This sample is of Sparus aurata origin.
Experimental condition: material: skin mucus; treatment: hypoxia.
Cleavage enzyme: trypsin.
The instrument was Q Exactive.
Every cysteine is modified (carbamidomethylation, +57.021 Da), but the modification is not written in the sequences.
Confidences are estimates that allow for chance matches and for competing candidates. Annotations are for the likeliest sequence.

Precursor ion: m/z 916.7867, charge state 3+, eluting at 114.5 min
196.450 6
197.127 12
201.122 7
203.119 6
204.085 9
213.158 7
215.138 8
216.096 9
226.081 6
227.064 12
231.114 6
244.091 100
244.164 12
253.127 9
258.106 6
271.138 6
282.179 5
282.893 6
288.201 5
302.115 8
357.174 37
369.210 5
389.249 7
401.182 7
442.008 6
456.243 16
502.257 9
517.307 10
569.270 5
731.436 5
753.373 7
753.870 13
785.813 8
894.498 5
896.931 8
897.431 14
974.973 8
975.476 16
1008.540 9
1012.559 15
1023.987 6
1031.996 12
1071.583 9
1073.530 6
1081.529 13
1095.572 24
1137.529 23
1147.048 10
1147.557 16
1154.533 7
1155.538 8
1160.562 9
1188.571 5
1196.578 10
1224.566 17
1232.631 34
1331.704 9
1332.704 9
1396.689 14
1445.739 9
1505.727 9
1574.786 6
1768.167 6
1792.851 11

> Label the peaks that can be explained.
288.201 (y2 +LR), 389.249 (y3 +T), 517.307 (y4 +Q), 731.436 (y6 +TI), 894.498 (y7 +Y), 1008.540 (y8 +N), 1095.572 (y9 +S), 1232.631 (y10 +H), 1331.704 (y11 +V), 1445.739 (y12 +N), 1574.786 (y13 +E), 1792.851 (y15 +SM), 896.931 (y15^2), 974.973 (y17^2 +GV), 1031.996 (y18^2 +N), 1081.529 (y19^2 +V), 1147.048 (y20^2 +M), 1196.578 (y21^2 +V), 244.091 (b2 +DQ), 357.174 (b3 +I), 456.243 (b4 +V), 226.081 (b2-18), 227.064 (b2-17), 569.270 (b5-18), 216.096 (a2), 197.127 (internal TI-18), 203.119 (internal VM-28), 213.158 (internal IV), 215.138 (internal TI), 231.114 (internal VM), 271.138 (internal VNG), 897.431 (y15^2 M+1), 975.476 (y17^2 M+1), 1147.557 (y20^2 M+1), 1332.704 (y11 M+1)

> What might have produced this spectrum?
* DQIVMVNGVSMENVHSNYTIQTLR (confidence 99%)

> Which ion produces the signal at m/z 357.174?
The ion at m/z 357.174 is b3, corresponding to the first 3 residues (DQI), charge 1+.